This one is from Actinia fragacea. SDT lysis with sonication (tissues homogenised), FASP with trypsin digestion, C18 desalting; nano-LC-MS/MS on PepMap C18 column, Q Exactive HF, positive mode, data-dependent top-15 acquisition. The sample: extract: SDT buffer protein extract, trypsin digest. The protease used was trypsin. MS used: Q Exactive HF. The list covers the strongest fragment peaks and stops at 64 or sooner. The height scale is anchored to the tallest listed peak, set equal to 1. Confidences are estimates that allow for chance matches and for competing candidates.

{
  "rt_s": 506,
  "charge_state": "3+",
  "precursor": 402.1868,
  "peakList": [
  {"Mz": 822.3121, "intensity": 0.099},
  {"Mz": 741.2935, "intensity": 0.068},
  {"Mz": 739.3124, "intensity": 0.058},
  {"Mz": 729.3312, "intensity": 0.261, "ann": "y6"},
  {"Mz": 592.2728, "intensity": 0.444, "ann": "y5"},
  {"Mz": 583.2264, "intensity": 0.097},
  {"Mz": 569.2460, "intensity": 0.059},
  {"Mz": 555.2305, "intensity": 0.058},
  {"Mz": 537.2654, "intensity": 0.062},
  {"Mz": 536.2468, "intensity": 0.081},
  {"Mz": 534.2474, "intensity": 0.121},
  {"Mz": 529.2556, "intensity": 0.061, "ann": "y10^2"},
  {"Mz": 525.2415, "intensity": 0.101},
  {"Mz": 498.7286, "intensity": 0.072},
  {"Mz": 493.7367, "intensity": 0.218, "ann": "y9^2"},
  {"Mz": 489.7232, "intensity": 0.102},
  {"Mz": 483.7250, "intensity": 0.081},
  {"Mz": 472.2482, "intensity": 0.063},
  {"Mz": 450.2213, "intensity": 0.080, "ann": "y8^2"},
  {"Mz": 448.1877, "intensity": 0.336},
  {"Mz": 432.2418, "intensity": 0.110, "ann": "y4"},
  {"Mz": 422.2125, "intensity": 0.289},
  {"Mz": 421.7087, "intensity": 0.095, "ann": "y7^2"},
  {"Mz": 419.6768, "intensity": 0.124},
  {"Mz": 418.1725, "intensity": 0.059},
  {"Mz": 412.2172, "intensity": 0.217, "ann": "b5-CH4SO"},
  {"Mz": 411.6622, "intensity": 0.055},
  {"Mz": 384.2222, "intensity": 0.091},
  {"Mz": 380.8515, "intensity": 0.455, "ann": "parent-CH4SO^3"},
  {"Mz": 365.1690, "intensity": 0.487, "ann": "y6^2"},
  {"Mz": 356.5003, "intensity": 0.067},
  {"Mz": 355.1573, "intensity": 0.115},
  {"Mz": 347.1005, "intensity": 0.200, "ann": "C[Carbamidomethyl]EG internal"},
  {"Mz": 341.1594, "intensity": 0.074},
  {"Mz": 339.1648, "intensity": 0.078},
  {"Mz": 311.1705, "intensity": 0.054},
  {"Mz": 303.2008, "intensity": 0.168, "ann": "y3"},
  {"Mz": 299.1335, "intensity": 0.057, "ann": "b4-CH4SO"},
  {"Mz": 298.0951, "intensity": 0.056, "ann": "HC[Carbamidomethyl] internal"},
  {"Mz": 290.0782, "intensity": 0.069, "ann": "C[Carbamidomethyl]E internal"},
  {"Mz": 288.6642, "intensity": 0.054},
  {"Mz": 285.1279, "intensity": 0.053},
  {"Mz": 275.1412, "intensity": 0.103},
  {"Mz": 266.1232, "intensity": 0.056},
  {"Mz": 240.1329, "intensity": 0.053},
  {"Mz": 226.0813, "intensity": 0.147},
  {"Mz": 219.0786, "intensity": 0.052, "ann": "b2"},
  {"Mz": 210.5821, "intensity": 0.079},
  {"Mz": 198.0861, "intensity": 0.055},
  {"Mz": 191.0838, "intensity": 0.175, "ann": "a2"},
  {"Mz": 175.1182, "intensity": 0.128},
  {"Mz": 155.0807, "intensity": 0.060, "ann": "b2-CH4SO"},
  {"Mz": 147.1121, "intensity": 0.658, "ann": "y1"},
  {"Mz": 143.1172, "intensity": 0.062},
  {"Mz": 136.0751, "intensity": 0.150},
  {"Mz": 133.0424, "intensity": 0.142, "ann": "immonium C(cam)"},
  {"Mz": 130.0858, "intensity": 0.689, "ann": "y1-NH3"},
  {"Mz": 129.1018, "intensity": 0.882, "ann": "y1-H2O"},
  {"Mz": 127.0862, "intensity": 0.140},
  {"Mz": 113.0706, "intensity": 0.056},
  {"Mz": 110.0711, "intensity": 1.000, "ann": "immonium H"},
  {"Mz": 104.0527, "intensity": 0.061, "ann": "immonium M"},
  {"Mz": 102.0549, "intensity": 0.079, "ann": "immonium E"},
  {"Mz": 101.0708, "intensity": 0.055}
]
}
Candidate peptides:
* M[Oxidation]ASGIHC[Carbamidomethyl]EGVK	almost certain, 99%
Formula: C48H81N15O17S2
Calculated mass: 1203.5376 Da
Error: +0.8 ppm
Intensity explained: 65%
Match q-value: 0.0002
Protein: Profilin (LOC116295971, A0A6P8HWP0)
Observed mass: 1203.539 Da
Termini: one end was not made by the enzyme
Order not fixed by the main ion series: G9-V10